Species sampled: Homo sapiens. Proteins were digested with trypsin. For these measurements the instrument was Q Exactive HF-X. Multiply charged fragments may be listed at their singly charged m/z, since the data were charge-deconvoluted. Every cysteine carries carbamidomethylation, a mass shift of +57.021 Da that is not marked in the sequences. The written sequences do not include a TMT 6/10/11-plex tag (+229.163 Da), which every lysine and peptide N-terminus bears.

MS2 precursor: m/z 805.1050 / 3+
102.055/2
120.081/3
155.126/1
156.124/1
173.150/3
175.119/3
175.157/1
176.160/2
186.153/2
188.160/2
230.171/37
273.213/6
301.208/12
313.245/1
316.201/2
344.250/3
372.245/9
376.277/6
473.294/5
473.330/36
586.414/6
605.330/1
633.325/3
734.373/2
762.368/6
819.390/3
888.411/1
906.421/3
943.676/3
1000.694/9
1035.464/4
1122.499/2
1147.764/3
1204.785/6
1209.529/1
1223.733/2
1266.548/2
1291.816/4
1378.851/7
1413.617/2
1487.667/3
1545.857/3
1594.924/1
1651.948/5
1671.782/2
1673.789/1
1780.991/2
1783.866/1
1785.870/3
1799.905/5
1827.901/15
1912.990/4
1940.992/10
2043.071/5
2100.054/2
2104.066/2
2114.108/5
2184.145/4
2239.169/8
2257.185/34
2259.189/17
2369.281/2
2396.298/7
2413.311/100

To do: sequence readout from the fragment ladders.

For precursor m/z 805.1050 and charge 3+: neutral mass 2412.293 Da.

y ladder (C-terminus first), start = water + proton (19.018):
y1 376.277: +357.259 = K(+229.16)
y2 473.330: +97.053 = P
y3 586.414: +113.084 = L/I
y4 943.676: +357.262 = K(+229.16)
y5 1000.694: +57.018 = G
y6 1147.764: +147.070 = F
y7 1204.785: +57.021 = G
y8 1291.816: +87.031 = S
y9 1378.851: +87.035 = S
y11 1594.924: +216.073 = a gap, perhaps D + T, or E + S
y12 1651.948: +57.024 = G
y13 1780.991: +129.043 = E
Difference between MH+ and the last y ion: 632.31 = residues left unassigned

In the b series, reading runs from the N-terminus and begins at a proton (1.007):
b1 301.208: +300.201 = A with the terminal +229.16
b2 372.245: +71.037 = A
b3 473.294: +101.049 = T
b4 633.325: +160.031 = C(+57.02)
b5 762.368: +129.043 = E
b6 819.390: +57.022 = G
b7 906.421: +87.031 = S
b8 1035.464: +129.043 = E
b9 1122.499: +87.035 = S
b10 1209.529: +87.030 = S
b11 1266.548: +57.019 = G
b12 1413.617: +147.069 = F
b14 1827.901: +414.284 = a gap, perhaps G + K(+229.16)
b15 1940.992: +113.091 = L/I
How far from the last b ion to MH+ minus water? 454.30 = a gap, perhaps K(+229.16) + P

Peptide match AATCEGSESSGFGKLPK; calc. mass 2412.293 Da. The steps do not tell L from I, so the letters chosen there are not shown by the ladders.

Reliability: high
Peak labels: 376.277 (y1); 473.330 (y2); 586.414 (y3); 943.676 (y4); 1000.694 (y5); 1147.764 (y6); 1204.785 (y7); 1291.816 (y8); 1378.851 (y9); 1594.924 (y11); 1651.948 (y12); 1780.991 (y13); 301.208 (b1); 372.245 (b2); 473.294 (b3); 633.325 (b4); 762.368 (b5); 819.390 (b6); 906.421 (b7); 1035.464 (b8); 1122.499 (b9); 1209.529 (b10); 1266.548 (b11); 1413.617 (b12); 1827.901 (b14); 1940.992 (b15); 888.411 (b7-H2O); 273.213 (a1); 344.250 (a2); 605.330 (a4); 734.373 (a5); 1799.905 (a14); 1912.990 (a15); 2413.311 (precursor); 102.055 (Imm-E); 120.081 (Imm-F); 230.171 (tag ion)